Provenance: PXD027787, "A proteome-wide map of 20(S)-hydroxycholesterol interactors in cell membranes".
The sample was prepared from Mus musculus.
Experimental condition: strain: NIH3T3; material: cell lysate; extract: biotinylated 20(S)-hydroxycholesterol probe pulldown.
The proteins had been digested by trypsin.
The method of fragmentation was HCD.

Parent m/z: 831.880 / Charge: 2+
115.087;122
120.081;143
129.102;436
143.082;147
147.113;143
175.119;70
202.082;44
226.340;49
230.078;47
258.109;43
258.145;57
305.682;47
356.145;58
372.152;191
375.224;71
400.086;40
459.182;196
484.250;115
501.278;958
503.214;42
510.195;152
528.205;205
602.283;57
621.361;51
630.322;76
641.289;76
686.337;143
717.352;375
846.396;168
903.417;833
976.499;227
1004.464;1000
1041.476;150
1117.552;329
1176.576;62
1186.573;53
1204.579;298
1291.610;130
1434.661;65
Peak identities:
mz,ion
175.119,y1
501.278,y4
630.322,y5
717.352,y6
846.396,y7
903.417,y8
1004.464,y9
1117.552,y10
1204.579,y11
1291.610,y12
143.082,b1
258.109,b2
372.152,b3
459.182,b4
484.250,y4-NH3
1186.573,y11-H2O
528.205,b5-H2O
641.289,b6-H2O
115.087,a1
202.082,NS internal
230.078,DN internal
Shortlist:
#1 (carb)-VDNSSLTGESEPQTR: strong, 90%
Mods: carbamylation on the N-terminus
Matched intensity: 73%
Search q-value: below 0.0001
Observed mass: 1661.745 Da
Order not shown by the fragments: P12-T14